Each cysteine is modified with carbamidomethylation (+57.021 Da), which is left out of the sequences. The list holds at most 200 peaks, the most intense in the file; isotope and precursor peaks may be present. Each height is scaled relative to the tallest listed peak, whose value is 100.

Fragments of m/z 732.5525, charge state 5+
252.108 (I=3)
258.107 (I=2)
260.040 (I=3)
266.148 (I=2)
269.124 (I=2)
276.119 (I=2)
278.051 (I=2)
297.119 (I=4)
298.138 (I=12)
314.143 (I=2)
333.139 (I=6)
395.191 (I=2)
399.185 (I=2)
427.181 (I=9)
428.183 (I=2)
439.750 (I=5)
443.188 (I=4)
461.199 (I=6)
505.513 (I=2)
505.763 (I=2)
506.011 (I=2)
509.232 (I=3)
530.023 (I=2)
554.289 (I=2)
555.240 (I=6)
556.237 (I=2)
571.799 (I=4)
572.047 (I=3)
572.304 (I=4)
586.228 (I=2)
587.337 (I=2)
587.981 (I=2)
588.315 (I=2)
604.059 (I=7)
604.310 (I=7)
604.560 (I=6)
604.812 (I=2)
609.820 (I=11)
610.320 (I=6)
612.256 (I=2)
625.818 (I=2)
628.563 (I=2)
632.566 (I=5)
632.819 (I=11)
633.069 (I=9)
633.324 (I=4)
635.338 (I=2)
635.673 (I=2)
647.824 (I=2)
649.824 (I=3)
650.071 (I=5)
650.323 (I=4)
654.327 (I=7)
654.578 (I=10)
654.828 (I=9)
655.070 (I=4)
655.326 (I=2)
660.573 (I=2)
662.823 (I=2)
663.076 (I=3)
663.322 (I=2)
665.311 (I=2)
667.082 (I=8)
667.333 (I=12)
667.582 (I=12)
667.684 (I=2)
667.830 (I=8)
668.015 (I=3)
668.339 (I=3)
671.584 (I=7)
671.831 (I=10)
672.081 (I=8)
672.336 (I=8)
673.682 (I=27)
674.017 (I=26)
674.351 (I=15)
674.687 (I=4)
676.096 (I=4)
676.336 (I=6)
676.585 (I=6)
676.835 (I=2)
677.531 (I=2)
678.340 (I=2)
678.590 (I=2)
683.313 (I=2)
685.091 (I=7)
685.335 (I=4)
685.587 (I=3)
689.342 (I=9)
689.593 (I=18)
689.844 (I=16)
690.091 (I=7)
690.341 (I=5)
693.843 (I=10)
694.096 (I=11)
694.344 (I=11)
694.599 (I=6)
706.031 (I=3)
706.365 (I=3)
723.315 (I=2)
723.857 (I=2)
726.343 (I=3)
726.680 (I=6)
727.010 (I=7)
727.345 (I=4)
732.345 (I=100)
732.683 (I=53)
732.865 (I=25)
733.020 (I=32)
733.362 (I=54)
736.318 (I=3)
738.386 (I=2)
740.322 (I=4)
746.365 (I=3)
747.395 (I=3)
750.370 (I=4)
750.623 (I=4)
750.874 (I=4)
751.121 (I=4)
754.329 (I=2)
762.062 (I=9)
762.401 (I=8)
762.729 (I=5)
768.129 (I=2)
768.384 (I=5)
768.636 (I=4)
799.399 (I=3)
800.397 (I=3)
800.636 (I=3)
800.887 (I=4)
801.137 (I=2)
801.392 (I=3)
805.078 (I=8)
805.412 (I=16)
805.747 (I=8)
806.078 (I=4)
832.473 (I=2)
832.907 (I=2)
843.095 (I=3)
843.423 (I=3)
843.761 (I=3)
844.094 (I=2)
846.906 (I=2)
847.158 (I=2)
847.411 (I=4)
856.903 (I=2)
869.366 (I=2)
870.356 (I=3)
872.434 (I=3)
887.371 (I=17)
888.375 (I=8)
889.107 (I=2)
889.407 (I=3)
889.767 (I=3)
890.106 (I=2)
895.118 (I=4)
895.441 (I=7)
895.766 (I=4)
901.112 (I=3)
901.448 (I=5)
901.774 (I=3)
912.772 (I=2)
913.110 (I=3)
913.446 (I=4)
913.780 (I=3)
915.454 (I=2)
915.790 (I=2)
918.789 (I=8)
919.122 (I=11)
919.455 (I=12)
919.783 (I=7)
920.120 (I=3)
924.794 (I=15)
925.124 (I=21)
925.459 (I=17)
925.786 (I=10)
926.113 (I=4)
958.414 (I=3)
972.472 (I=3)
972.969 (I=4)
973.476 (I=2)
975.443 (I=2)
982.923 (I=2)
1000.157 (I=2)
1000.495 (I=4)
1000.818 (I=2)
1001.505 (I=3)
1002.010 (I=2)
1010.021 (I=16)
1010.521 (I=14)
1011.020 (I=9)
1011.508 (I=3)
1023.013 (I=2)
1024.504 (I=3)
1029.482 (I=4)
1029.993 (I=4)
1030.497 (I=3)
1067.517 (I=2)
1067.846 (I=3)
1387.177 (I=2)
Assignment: RRPENPKPQDGKETKAADPPAENSSAPEAEQGGAE, 90%
Calculated monoisotopic mass: 3657.7255 Da | Error: +0.2 ppm | Intensity explained: 31% | Observed mass: 3657.726 Da
Identified fragments:
- 673.682: b18^3+
- 674.017: b18^3+ isotope
- 925.124: b26^3+ isotope
- 925.459: b26^3+ 2nd isotope
- 887.371: y9
- 805.412: b22^3+ isotope
- 1010.021: b18^2+
- 924.794: b26^3+
- 674.351: b18^3+ 2nd isotope
- 1010.521: b18^2+ isotope
- 298.138: internal-PAE
- 609.820: b10^2+
- 925.786: b26^3+ 3rd isotope
- 427.181: internal-PEAE
- 762.062: b21^3+
- 1011.020: b18^2+ 2nd isotope
- 805.078: b22^3+
- 888.375: y9 isotope
- 805.747: b22^3+ 2nd isotope
- 762.401: b21^3+ isotope
- 555.240: internal-PEAEQ
- 333.139: y4
- 461.199: y5
- 610.320: b10^2+ isotope
- 762.729: b21^3+ 2nd isotope
- 439.750: b7^2+
- 901.448: b25^3+ isotope
- 443.188: y5-18
- 1000.495: b28^3+ isotope
- 806.078: b22^3+ 3rd isotope
- 674.687: b18^3+ 3rd isotope
- 843.423: b23^3+ isotope
- 870.356: y9-17
- 901.774: b25^3+ 2nd isotope
- 843.095: b23^3+
- 901.112: b25^3+
- 509.232: internal-PPAEN
- 706.365: b19^3+ isotope
- 843.761: b23^3+ 2nd isotope
- 706.031: b19^3+
- 958.414: y10
- 635.338: b17^3+
- 395.191: internal-PPAE
- 258.107: y3-18
- 869.366: y9-18
- 635.673: b17^3+ isotope
- 314.143: internal-QGGA
- 738.386: b20^3+
- 428.183: internal-PEAE isotope
- 1000.157: b28^3+
- 587.981: b15^3+
- 276.119: y3
- 588.315: b15^3+ isotope
- 266.148: internal-PPA
- 844.094: b23^3+ 3rd isotope

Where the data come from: The study's record names Homo sapiens and Mus musculus. Peptides were produced with trypsin as the protease. Note that the instrument was Q Exactive.